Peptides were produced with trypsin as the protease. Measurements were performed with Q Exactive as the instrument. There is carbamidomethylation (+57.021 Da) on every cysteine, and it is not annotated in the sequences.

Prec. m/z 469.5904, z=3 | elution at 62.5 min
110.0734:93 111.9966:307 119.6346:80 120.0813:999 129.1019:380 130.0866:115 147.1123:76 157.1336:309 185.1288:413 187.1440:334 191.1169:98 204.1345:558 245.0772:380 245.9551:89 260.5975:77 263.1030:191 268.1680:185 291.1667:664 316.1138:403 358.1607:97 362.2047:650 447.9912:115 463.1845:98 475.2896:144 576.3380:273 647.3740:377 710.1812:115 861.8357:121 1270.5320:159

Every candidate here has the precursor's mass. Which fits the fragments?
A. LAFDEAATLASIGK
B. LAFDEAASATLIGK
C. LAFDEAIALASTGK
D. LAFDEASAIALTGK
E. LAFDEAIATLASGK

Choice E, LAFDEAIATLASGK. The matched b and y ions number 4 for A, 3 for B, 5 for C, 3 for D and 8 for E.

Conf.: very strong, 99%
Matched peaks: 120.0813 [imm. F]; 129.1019 [y1-H2O]; 130.0866 [y1-NH3]; 147.1123 [y1]; 157.1336 [a2]; 185.1288 [b2]; 204.1345 [y2]; 245.0772 [internal DE]; 263.1030 [internal FD]; 291.1667 [y3]; 316.1138 [internal DEA]; 362.2047 [y4]; 463.1845 [internal AFDE]; 475.2896 [y5]; 576.3380 [y6]; 647.3740 [y7]